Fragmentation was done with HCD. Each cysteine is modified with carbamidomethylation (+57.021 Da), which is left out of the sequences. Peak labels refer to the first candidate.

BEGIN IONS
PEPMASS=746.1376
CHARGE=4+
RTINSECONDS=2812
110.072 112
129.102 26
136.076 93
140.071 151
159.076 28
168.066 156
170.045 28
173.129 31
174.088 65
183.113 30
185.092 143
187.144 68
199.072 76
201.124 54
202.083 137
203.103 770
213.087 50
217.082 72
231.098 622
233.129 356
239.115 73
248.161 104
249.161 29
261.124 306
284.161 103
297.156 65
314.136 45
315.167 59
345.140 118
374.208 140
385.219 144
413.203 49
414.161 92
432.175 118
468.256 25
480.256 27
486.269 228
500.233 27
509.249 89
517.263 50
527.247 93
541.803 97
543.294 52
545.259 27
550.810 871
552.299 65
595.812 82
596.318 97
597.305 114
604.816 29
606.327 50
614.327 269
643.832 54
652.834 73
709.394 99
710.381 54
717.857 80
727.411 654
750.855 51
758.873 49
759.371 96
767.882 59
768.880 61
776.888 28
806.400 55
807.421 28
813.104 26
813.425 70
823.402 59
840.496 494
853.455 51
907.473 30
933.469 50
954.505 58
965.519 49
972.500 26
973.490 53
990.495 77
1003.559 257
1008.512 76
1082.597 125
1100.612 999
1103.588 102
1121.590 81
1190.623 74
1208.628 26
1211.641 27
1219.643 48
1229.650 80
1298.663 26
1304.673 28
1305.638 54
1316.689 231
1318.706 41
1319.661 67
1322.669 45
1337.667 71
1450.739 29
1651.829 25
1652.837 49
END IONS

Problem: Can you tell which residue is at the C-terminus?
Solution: Lysine, i.e. K.

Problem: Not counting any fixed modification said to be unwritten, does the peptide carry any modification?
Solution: No, nothing to report.

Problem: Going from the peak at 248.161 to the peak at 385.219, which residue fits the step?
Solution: Gap 137.058: histidine (H), residue mass 137.059.

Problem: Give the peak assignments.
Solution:
- y2+, 248.161
- y3+, 385.219
- y4+, 486.269
- y5+, 614.327
- y6+, 727.411
- y7+, 840.496
- y8+, 1003.559
- y9+, 1100.612
- y9++, 550.810
- y10+, 1229.650
- y11+, 1316.689
- y21++, 1190.623
- y22+++, 813.104
- b2+, 231.098
- b3+, 345.140
- b4+, 432.175
- b5+, 545.259
- b10++, 527.247
- b15++, 776.888
- y1-H2O+, 129.102
- y4-H2O+, 468.256
- y5-H2O+, 596.318
- y5-NH3+, 597.305
- y6-H2O+, 709.394
- y6-NH3+, 710.381
- y9-H2O+, 1082.597
- y9-H2O++, 541.803
- y10-H2O+, 1211.641
- y10-H2O++, 606.327
- b2-H2O+, 213.087
- b4-H2O+, 414.161
- b15-H2O++, 767.882
- a2+, 203.103
- a5+, 517.263
- int(SL-CO), 173.129
- int(NS-CO), 174.088
- int(SL-H2O), 183.113
- int(SE-H2O), 199.072
- int(SL), 201.124
- int(NS), 202.083
- int(SE), 217.082
- int(PY-CO), 233.129
- int(TH), 239.115
- int(PY), 261.124
- int(NSL-H2O), 297.156
- int(SEP), 314.136
- int(NSL), 315.167
- int(PYI), 374.208
- int(IQTH), 480.256
- Imm-H, 110.072
- Imm-Y, 136.076

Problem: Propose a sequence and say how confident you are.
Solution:
  TENSLGNSLHPTVTTISEPYIIQTHTK (prob. 99%)